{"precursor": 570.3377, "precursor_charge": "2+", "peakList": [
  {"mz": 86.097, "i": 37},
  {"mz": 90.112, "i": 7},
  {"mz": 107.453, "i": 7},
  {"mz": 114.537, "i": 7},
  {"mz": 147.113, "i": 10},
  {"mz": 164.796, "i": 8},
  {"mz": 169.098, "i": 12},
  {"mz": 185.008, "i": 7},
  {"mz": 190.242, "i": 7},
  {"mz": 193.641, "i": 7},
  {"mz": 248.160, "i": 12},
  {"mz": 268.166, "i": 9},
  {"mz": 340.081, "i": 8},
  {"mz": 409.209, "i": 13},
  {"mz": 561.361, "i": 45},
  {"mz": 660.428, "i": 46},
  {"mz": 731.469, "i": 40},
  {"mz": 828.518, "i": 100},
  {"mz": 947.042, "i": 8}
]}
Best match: (-17.03)-QSLPAVSLLTK - 0.99
Mods: cyclisation to pyroglutamate on the N-terminus | Chemical formula: C52H90N12O16 | Monoisotopic mass: 1138.6598 Da | Error: +0.9 ppm | Share of listed intensity explained: 83% | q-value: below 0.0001 | Neutral mass: 1138.661 Da
Peaks accounted for: Imm-L/I at 86.097, y1 at 147.113, internal PA at 169.098, y2 at 248.160, internal PAV at 268.166, b4 at 409.209, y5 at 561.361, y6 at 660.428, y7 at 731.469, y8 at 828.518

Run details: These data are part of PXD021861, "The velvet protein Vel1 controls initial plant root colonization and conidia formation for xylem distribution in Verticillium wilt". The sample under study is from Verticillium dahliae JR2. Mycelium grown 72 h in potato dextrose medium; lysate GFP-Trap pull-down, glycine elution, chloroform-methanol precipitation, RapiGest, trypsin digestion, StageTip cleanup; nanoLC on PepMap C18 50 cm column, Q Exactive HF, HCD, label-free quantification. Sample conditions: strain: JR2; material: mycelium; medium: potato dextrose medium; time: 72 h growth; extract: GFP-Trap affinity pull-down. Protein cleavage by trypsin. Mass spectrometer: Q Exactive HF. Fragment peaks have been charge-reduced to 1+ wherever their charge could be determined.